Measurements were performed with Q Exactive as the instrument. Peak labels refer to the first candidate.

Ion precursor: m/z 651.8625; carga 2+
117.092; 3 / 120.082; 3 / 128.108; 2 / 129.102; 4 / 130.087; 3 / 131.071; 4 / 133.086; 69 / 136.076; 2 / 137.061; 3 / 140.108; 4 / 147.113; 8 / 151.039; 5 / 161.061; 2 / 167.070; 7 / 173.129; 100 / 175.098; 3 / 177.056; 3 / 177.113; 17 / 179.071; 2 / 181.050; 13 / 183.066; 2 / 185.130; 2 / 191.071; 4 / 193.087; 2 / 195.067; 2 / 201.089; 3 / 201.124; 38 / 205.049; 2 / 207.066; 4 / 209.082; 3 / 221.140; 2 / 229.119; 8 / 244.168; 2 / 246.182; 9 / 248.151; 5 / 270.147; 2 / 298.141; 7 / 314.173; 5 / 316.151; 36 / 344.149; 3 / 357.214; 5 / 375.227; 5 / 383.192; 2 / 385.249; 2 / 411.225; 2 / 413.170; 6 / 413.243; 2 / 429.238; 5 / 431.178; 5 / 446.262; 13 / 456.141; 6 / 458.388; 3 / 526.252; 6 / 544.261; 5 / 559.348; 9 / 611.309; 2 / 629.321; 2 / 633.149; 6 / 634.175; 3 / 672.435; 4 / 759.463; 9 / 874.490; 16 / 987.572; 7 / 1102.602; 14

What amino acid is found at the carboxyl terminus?
K (lysine).

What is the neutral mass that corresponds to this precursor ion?
The expression (m/z − 1.00728) × 2 evaluates to 1301.710 Da.

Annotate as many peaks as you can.
y1 at 147.11, y2 at 246.18, y3 at 375.23, y4 at 446.26, y5 at 559.35, y6 at 672.44, y7 at 759.46, y8 at 874.49, y9 at 987.57, y10 at 1102.60, b2 at 201.12, b3 at 316.15, b4 at 429.24, b5 at 544.26, y1-H2O at 129.10, y1-NH3 at 130.09, y3-H2O at 357.21, b3-H2O at 298.14, b4-H2O at 411.23, b5-H2O at 526.25, a2 at 173.13, IA internal at 185.13, AE internal at 201.09, LN(+0.98) internal at 229.12, IAE internal at 314.17, N(+0.98)LD internal at 344.15, SIIA internal at 385.25, IAEV internal at 413.24, N(+0.98)LDS internal at 431.18

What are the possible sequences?
SLN(+0.98)LDSIIAEVK - 99%

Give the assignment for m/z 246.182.
For m/z 246.182, the assignment is y2: the last 2 residues (VK), charge 1+.